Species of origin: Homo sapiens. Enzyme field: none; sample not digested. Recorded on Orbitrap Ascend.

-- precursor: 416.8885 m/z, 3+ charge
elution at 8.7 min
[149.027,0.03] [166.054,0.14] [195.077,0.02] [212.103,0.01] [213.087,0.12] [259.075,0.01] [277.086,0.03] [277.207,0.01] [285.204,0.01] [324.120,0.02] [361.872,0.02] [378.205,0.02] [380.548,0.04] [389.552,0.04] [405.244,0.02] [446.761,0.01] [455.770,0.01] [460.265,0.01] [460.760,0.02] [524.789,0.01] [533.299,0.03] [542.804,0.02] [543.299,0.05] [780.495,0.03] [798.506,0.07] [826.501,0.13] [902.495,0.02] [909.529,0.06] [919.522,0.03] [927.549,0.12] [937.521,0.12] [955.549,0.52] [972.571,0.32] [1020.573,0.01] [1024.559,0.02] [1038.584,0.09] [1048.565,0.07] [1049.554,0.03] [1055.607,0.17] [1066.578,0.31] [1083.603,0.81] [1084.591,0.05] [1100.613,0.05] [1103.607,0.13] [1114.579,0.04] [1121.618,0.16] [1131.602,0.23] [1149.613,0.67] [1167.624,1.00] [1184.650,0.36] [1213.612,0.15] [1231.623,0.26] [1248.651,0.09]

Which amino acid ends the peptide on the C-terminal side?
Methionine, i.e. M.

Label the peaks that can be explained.
166.054 is y1 +M[+15.9949]; 285.204 is b2 +RK; 826.501 is b6; 955.549 is b7 +E; 1083.603 is b8 +Q; 277.086 is y2-17; 405.244 is b6-17^2+; 1066.578 is b8-17; 533.299 is b8-18^2+; 798.506 is a6; 927.549 is a7; 1055.607 is a8; 1248.651 is precursor

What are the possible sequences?
#1 RKRKQEEQM[+15.9949] [95%]